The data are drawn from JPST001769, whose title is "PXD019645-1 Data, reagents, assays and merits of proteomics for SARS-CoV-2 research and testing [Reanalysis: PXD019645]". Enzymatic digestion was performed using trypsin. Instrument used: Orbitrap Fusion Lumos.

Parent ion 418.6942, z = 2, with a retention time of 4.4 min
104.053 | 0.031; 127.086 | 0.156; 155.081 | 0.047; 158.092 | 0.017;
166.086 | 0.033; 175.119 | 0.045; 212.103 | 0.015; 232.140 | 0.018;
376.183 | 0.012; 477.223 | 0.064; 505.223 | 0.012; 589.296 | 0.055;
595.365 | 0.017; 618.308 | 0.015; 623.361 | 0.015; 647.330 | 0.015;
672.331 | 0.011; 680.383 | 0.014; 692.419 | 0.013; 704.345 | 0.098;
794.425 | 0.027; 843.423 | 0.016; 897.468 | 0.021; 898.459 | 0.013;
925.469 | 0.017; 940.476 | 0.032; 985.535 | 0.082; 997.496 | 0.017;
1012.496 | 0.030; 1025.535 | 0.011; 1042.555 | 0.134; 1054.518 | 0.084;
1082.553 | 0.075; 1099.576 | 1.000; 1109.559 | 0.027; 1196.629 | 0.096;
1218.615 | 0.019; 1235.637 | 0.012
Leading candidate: MSLENDK
Confidence: strong, 90%
PTMs: none
Residues whose order the peaks leave open: M1-S2, N5-K7
Matched peaks: 104.053 -> imm(M) | 618.308 -> y5 | 376.183 -> y3 | 505.223 -> y4